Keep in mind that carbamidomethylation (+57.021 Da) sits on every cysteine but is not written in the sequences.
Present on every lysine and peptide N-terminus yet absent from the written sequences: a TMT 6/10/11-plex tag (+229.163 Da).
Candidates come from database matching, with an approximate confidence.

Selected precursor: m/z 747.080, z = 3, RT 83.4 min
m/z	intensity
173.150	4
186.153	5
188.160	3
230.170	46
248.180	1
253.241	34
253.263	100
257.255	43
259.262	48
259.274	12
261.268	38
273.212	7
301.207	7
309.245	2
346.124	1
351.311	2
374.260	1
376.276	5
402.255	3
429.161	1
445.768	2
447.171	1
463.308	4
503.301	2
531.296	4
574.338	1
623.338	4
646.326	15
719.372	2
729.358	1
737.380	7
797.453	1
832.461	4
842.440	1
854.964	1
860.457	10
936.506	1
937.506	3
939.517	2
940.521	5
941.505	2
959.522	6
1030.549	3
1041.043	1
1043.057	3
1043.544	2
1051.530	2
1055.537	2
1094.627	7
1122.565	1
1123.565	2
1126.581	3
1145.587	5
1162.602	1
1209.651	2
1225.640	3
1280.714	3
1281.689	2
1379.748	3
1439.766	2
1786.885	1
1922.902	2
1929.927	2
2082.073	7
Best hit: ATEDTIVADKNCSK
Assignment confidence: high
Runners-up: n/a
Modifications: only the fixed ones
Backbone bonds with an ion: 12 of 13
Protein: Proteasome subunit beta (MGAL_10B066744, A0A8B6G181)
Protein positions: 59-72
Species: Mytilus galloprovincialis
Order taken from the database: T5-I6
Interpreted peaks:
* 230.170 = whole tag
* 273.212 = a1+
* 301.207 = b1+
* 346.124 = int. TED
* 374.260 = a2+
* 376.276 = y1+
* 402.255 = b2+
* 447.171 = int. TEDT
* 463.308 = y2+
* 503.301 = a3+
* 531.296 = b3+
* 623.338 = y3+
* 646.326 = b4+
* 719.372 = y4-H2O+
* 729.358 = b5-H2O+
* 737.380 = y4+
* 797.453 = y10++
* 832.461 = a6+
* 842.440 = b6-H2O+
* 854.964 = y11++
* 860.457 = b6+
* 941.505 = b7-H2O+
* 959.522 = b7+
* 1030.549 = b8+
* 1094.627 = y5+
* 1145.587 = b9+
* 1209.651 = y6+
* 1280.714 = y7+

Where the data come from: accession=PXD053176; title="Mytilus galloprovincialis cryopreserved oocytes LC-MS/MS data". organism=Mytilus galloprovincialis. Sample details: material: oocytes; multiplexed conditions: seawater control, DMSO 1.5 M, ethylene glycol 1.5 M, each cryoprotectant with flash freezing or monitored slow freezing; fraction: 4. Proteolysis: trypsin. Instrument | LTQ Orbitrap Elite.